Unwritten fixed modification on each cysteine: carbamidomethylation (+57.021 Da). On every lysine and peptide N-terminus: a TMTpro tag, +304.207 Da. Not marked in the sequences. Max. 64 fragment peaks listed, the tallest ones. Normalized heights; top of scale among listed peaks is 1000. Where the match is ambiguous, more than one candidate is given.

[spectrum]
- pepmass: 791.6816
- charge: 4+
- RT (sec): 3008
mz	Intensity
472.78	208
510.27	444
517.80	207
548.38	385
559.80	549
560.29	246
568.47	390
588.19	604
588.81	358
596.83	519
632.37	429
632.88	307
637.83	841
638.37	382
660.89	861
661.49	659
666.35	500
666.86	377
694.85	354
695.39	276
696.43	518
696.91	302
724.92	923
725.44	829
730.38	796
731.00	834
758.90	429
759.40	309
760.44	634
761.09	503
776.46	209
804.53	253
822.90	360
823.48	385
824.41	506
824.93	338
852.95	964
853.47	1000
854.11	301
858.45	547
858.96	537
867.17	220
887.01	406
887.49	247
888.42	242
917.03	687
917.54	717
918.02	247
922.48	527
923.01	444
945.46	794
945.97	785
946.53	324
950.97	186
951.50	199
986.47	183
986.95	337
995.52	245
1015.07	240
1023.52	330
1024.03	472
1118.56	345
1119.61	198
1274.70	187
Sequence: AAQASASAGVGVGGAGAGAGAGAGTGSVSRPK (high)
Modifications: only the fixed ones | Calculated mass: 3162.6991 Da | Precursor mass error: -0.6 ppm | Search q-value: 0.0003 | Species: Streptomyces formicae | Measured neutral mass: 3162.697 Da | Order taken from the database: A1-A6, S7-V10, G14-A15, A17-G18, A23-T25, G26-R30, P31-K32
Fragment matches: y7^2 517.80; y2 548.38; b16^2 758.90; a6 776.46; b6 804.53; b18^2 822.90; y16^2 824.41; y17^2 852.95; b19^2 858.45; b20^2 887.01; y19^2 917.03; b21^2 922.48; y20^2 945.97; b22^2 950.97; y21^2 995.52; y22^2 1024.03; b10 1118.56; b10+i 1119.61; b12 1274.70

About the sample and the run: This sample is of Streptomyces formicae origin. Sample conditions: material: whole-cell biomass; medium: SFM agar; time: 5 days growth. Protein digestion was performed with trypsin. Instrument used: Orbitrap Eclipse. Fragmentation used: CID. MS2 resolution: low (0.5 m/z tolerance).